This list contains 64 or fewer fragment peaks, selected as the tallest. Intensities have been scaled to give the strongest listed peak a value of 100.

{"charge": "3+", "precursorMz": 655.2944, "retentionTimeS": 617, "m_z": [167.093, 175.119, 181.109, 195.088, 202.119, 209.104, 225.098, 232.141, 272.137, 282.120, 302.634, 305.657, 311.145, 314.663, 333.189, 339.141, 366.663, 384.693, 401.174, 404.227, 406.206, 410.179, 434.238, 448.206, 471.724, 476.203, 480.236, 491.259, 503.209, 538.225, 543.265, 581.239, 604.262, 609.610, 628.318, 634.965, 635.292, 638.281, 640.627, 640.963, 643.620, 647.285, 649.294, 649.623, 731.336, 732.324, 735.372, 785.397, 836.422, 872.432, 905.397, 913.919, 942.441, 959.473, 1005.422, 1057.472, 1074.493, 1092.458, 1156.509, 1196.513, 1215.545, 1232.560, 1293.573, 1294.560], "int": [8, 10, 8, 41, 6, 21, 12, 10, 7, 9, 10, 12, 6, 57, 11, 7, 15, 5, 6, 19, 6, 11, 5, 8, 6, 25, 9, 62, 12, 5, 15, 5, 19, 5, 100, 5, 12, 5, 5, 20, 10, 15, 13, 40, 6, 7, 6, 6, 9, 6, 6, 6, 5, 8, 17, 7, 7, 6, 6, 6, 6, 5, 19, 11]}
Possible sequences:
1) HGSGHQQSADSSR[Deamidated]HSATGR	fairly confident, 90%
Monoisotopic mass: 1962.8641 Da
Intensity explained: 76%
Source protein: Filaggrin (FLG, P20930)
Species: Homo sapiens
Observed mass: 1962.861 Da
Peaks accounted for: a2 167.093, y1 175.119, b2 195.088, int HS 225.098, y2 232.141, b3 282.120, b6^2 302.634, y6-H2O^2 305.657, a4 311.145, y6^2 314.663, y3 333.189, b4 339.141, b7^2 366.663, y7-NH3^2 384.693, b8-H2O^2 401.174, y4 404.227, b8^2 410.179, a5 448.206, y9-NH3^2 471.724, b5 476.203, y9^2 480.236, y5 491.259, b10^2 503.209, b12-H2O^2 581.239, b6 604.262, y18^3 609.610, y6 628.318, precursor-H2O^3 649.294, precursor-NH3^3 649.623, b7 732.324, y7 785.397, y8 872.432, y18-NH3^2 905.397, y18^2 913.919, y9-NH3 942.441, y9 959.473, b10 1005.422, y10-NH3 1057.472, y10 1074.493, b11 1092.458, y12-NH3 1215.545, y12 1232.560

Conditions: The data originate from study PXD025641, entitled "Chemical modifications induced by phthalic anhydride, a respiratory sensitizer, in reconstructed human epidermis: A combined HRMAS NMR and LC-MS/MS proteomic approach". Organism(s): Homo sapiens. Peptides were generated by digestion with trypsin. The instrument in this experiment was Q Exactive HF.